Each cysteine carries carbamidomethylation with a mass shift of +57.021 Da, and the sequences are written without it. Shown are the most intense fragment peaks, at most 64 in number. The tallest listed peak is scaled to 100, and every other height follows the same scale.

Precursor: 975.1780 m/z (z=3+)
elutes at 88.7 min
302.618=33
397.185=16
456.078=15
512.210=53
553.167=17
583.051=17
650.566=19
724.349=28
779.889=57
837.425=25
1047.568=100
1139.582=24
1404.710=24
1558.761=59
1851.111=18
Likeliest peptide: FGITEFPTFVLLPGGGQDPIIYDGELK
Confidence in the match: possible
Identified fragments: 1047.57 y9, 1558.76 y15, 779.89 y15^2, 512.21 PGGGQD internal, 724.35 y6, 837.43 y7, 1139.58 b10, 1404.71 y13

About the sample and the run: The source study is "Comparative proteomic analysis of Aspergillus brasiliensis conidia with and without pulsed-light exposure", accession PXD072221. Organism of origin: Aspergillus brasiliensis CBS 101740. Digestion was done with trypsin. Instrument = Q Exactive HF.